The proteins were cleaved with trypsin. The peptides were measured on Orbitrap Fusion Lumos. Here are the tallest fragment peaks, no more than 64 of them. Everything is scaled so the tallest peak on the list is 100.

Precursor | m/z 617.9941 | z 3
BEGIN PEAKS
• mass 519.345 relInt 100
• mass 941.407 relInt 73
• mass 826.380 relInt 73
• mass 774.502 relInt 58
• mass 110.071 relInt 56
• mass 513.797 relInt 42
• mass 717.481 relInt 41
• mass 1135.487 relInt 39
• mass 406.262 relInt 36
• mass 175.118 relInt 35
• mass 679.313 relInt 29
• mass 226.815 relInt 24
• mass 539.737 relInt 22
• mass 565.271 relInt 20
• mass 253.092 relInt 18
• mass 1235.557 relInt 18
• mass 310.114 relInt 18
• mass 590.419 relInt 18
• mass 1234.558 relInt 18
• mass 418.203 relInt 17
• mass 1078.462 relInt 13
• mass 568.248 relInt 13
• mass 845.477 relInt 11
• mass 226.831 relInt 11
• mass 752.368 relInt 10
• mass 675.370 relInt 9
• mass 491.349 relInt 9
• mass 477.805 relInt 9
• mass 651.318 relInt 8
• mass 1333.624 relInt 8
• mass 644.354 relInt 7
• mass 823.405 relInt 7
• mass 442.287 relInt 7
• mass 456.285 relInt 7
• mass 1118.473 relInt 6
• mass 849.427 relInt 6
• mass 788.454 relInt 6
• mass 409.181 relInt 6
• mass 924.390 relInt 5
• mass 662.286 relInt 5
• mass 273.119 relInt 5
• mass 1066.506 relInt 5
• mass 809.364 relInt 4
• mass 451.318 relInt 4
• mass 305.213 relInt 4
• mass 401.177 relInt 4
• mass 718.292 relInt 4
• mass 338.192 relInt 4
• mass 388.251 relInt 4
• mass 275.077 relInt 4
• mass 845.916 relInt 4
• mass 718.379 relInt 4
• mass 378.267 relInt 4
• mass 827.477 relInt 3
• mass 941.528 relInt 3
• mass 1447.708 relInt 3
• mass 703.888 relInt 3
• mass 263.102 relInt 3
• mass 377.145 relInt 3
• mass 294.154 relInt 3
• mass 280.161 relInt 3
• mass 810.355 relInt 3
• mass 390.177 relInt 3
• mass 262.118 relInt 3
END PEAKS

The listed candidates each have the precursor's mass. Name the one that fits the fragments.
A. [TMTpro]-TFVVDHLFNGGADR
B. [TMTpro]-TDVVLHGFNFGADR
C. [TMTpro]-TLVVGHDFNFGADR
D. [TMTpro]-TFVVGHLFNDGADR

[TMTpro]-TLVVGHDFNFGADR, candidate C. Matched b and y ion counts: 4 for A, 8 for B, 19 for C and 3 for D.

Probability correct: 99%
Ions assigned:
imm H 110.071
y1 175.118
int HD 253.092
int FN 262.118
int DF 263.102
y2-NH3 273.119
int VGH 294.154
cleaved tag 305.213
int GHD 310.114
int DFN 377.145
a1 378.267
int NFGA 390.177
y4-NH3 401.177
b1 406.262
int VGHD 409.181
y4 418.203
b6 2+ 456.285
a2 491.349
b7 2+ 513.797
b2 519.345
y9 2+ 539.737
y5 565.271
y10 2+ 568.248
a3 590.419
b9 2+ 644.354
y6-NH3 662.286
y6 679.313
b4 717.481
b5 774.502
y7 826.380
y8-NH3 924.390
y8 941.407
y9 1078.462
y10 1135.487
y11 1234.558
y11 isotope 1235.557
y12 1333.624
Another precursor seems to contribute: [TMTpro]-QGNALGWATAGGSGFR (3+), giving y7 651.318, b4 675.370, y8 752.368, b5 788.454, y9 823.405, b6 845.477, y11 1066.506